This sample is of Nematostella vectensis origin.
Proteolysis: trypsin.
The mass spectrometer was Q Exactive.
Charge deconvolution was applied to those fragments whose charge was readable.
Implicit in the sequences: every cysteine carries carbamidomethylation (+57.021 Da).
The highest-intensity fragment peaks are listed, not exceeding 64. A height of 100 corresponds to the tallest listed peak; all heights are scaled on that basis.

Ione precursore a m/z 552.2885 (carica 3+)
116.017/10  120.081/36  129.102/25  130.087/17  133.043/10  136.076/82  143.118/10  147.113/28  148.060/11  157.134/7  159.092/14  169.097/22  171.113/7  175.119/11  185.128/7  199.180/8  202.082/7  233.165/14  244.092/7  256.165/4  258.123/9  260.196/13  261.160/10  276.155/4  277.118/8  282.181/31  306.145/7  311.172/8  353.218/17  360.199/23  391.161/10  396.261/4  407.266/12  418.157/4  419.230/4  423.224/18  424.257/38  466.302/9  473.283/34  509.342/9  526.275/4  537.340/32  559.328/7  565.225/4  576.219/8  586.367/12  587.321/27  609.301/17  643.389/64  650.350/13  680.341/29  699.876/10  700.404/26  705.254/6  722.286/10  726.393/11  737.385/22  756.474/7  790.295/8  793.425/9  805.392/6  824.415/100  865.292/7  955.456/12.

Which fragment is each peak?
120.081 = immonium F | 129.102 = y_1-H2O | 130.087 = y_1-NH3 | 136.076 = immonium Y | 147.113 = y_1 | 157.134 = AI-CO internal | 169.097 = PA internal | 185.128 = AI internal | 202.082 = SN internal | 233.165 = FI-CO internal | 244.092 = NE internal | 256.165 = AIA internal | 260.196 = y_2 | 261.160 = FI internal | 277.118 = EF internal | 282.181 = b_3 | 306.145 = AAY internal | 353.218 = PAIA internal | 391.161 = NEF internal | 407.266 = y_3 | 418.157 = SSNE internal | 419.230 = IAAY internal | 424.257 = PAIAA internal | 466.302 = b_5 | 509.342 = a_6 | 537.340 = b_6 | 587.321 = PAIAAY internal | 650.350 = y_5 | 700.404 = b_7 | 737.385 = y_6 | 824.415 = y_7 | 955.456 = y_8

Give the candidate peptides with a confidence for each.
LPAIAAYMSSNEFIK
Certainty: 99%

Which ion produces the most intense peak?
The peak at m/z 824.415 is y_7: the last 7 residues (SSNEFIK), charge 1+.

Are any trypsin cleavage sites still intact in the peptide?
Missed sites: 0.